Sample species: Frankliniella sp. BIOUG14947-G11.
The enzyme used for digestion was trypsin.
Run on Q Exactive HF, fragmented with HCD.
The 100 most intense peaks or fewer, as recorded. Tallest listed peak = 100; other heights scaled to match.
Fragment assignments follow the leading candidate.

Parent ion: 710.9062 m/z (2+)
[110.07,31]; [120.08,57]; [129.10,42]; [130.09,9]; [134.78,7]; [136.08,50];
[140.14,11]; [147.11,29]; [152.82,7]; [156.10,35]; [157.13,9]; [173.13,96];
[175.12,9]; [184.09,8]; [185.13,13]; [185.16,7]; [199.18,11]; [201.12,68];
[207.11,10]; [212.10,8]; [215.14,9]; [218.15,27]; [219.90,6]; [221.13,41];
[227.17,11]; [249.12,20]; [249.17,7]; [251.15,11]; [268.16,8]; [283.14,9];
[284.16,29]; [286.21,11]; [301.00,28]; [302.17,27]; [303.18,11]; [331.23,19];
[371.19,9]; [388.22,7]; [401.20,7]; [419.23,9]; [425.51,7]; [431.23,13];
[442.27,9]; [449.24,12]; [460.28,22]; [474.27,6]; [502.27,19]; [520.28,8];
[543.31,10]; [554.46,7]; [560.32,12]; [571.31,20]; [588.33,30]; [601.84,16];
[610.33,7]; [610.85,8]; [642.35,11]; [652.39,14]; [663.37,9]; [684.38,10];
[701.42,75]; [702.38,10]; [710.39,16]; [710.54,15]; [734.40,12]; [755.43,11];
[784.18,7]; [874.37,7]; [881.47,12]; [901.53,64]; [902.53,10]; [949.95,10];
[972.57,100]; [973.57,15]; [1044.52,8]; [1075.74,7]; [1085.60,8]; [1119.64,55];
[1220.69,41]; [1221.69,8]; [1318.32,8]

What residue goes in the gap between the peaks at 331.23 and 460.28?
The spacing comes out at 129.05. That corresponds to glutamate (E), residue mass 129.04.

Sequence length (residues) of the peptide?
Its length is 12 residues.

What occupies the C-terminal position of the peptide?
It is lysine (K).

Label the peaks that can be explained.
120.08 immonium F | 129.10 y_1-H2O | 130.09 y_1-NH3 | 147.11 y_1 | 157.13 internal IA-CO | 173.13 a_2 | 185.13 internal IA | 201.12 b_2 | 215.14 internal LT | 218.15 y_2 | 221.13 internal TF-CO | 249.12 internal TF | 284.16 b_3-H2O | 302.17 b_3 | 303.18 b_3 13C | 331.23 y_3 | 371.19 internal LQE | 419.23 internal FAK[Lactyl] | 431.23 b_4-H2O | 442.27 y_4-H2O | 449.24 b_4 | 460.28 y_4 | 502.27 b_5-H2O | 520.28 b_5 | 560.32 y_9++ | 571.31 y_5-NH3 | 588.33 y_5 | 601.84 y_10-H2O++ | 610.85 y_10++ | 701.42 y_6 | 901.53 y_7 | 902.53 y_7 13C | 972.57 y_8 | 973.57 y_8 13C | 1119.64 y_9 | 1220.69 y_10 | 1221.69 y_10 13C

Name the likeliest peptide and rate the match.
{"SLTFAK[Lactyl]LQEIAK": "highly likely, 90%"}

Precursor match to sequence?
The calculated m/z equals 710.9059; accordingly, the error equals +0.4 ppm.

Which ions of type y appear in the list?
y1, y2, y3, y4, y5, y6, y7, y8, y9 and y10.

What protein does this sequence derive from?
Fatty acid synthase (LOC113217410, A0A9C6XB73, Frankliniella occidentalis), residues 2084 to 2095 (shared; other genes: 1).

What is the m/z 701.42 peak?
m/z 701.42 is due to y_6, that is, the last 6 residues (LQEIAK), charge 1+.